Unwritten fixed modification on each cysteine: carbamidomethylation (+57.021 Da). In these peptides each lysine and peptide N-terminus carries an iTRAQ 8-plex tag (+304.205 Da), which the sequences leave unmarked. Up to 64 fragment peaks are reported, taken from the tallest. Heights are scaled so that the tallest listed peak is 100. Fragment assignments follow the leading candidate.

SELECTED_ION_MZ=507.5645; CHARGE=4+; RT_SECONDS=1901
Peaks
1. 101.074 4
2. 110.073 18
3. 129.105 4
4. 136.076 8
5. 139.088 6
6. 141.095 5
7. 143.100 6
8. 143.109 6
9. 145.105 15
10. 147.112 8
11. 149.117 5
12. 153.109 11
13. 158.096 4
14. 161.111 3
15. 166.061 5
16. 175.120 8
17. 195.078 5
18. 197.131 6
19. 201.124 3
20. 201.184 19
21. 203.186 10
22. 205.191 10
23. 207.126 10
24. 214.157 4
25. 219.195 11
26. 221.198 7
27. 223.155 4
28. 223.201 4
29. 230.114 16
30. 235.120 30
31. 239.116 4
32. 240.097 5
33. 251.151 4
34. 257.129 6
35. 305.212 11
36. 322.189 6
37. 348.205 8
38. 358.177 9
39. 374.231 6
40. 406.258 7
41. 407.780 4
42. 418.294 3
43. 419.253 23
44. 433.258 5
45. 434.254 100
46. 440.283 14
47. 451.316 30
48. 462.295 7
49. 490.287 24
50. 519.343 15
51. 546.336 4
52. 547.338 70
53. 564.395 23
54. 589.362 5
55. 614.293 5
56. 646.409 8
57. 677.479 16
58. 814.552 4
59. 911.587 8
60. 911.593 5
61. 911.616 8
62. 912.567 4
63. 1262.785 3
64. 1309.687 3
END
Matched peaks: 451.316 = y1 | 564.395 = y2 | 677.479 = y3 | 814.552 = y4 | 407.780 = y4^2+ | 911.593 = y5 | 434.254 = b1 | 547.338 = b2 | 646.409 = b3 | 406.258 = a1 | 519.343 = a2 | 201.124 = int(VT) | 223.155 = int(HL-CO) | 230.114 = int(TQ) | 235.120 = int(PH) | 251.151 = int(HL) | 348.205 = int(LPH) | 110.073 = imm H | 305.212 = cleaved tag
Best hit: ELVTQQLPHLLK
Conf.: confident
Modifications: only the fixed ones
Theoretical neutral mass: 2026.2400 Da
Source protein: S100/CaBP-9k-type calcium binding subdomain domain-containing protein (FKBP1B, A0ABI7WVN8)
Measured neutral mass: 2026.229 Da
Order taken from the database: T4-L7

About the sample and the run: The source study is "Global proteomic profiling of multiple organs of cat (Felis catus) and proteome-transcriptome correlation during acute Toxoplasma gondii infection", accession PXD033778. Species: Felis catus. Sample conditions: time: 7 days post-infection. Protease: trypsin. Which instrument? TripleTOF 5600.